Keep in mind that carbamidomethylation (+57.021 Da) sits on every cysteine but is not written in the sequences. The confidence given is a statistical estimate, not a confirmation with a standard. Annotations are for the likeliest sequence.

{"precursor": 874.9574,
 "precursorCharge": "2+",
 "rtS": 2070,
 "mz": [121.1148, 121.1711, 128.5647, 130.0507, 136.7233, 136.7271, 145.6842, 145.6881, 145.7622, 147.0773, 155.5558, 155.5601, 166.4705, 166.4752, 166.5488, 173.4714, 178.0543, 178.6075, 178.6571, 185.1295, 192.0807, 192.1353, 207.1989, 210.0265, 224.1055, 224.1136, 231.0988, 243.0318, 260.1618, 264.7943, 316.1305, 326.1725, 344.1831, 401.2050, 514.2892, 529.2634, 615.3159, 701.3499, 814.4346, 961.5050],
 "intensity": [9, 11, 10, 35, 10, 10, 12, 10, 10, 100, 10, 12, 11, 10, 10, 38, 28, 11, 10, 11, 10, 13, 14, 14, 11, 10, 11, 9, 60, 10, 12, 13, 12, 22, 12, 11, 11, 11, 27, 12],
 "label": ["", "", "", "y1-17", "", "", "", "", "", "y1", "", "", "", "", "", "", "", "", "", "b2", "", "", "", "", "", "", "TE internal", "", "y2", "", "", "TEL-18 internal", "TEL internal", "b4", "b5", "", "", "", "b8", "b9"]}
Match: IATDISNVFGQTELLQ (0.90)
Mass error: +0.6 ppm | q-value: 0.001 | Observed mass: 1747.900 Da

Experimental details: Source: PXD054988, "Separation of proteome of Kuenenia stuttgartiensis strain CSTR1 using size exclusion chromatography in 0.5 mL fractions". Organism of origin: Candidatus Kuenenia stuttgartensis. Experimental condition: run type: fraction series; strain: CSTR1; material: cell extract; extract: size exclusion fraction F3 (0.5 mL); fraction: F3. Digest: trypsin. Instrument = Orbitrap Fusion; fragmentation = HCD.